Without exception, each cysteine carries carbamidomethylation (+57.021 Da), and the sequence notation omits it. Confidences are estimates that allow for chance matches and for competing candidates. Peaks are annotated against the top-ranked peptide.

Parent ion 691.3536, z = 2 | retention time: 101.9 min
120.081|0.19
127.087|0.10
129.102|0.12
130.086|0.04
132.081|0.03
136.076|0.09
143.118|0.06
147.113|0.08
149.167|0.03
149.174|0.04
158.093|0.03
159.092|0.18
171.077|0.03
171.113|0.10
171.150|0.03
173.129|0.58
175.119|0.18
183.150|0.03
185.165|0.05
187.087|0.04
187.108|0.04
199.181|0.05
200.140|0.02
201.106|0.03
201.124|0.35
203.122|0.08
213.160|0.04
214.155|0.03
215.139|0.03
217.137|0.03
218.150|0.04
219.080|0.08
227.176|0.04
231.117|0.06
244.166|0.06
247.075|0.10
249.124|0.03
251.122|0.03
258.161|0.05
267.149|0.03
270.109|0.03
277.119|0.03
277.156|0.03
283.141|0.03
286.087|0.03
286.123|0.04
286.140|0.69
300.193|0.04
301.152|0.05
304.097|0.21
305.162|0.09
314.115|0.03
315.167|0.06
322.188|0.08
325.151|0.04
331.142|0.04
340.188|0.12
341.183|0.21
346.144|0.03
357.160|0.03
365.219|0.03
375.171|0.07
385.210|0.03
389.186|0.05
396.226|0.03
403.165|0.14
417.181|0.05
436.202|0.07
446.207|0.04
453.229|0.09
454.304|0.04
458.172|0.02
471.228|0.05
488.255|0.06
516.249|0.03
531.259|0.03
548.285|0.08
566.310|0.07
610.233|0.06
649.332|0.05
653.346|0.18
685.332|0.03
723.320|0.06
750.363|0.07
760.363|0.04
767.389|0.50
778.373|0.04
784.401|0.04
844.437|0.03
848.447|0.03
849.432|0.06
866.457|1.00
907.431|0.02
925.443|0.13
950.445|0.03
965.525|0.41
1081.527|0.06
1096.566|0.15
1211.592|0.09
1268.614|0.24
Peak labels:
175.119	y1 +R
322.188	y2 +F
453.229	y3 +M
566.310	y4 +L
653.346	y5 +S
767.389	y6 +N
866.457	y7 +V
965.525	y8 +V
1096.566	y9 +M
1211.592	y10 +D
1268.614	y11 +G
171.113	b2 +IG
286.140	b3 +D
417.181	b4 +M
516.249	b5 +V
158.093	y1-NH3
305.162	y2-NH3
436.202	y3-NH3
750.363	y6-NH3
848.447	y7-H2O
849.432	y7-NH3
143.118	a2
389.186	a4
488.255	a5
173.129	int. SL-CO
201.124	int. SL
203.122	int. MV-CO
219.080	int. DM-CO
231.117	int. MV
247.075	int. DM
283.141	int. VNS-H2O
301.152	int. VNS
304.097	int. GDM
315.167	int. NSL
346.144	int. DMV
403.165	int. GDMV
446.207	int. NSLM
120.081	F immonium
Hits:
* IGDMVVNSLMFR - confident, 99%
Mods: none | Theoretical neutral mass: 1380.6894 Da | Precursor error: +2.4 ppm | Bonds covered: 11 of 11 | Source protein: Heptosyltransferase (HMPREF0397_0426, D5RB41) | Stretches of unproven order: none

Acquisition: The specimen is from Fusobacterium nucleatum subsp. nucleatum ATCC 23726. Experimental condition: strain: ATCC 23726; material: cells; genome: NZ_CP028109.1. The proteins were cleaved with trypsin. The peptide ions were fragmented by HCD; the mass spectrometer was Orbitrap Fusion.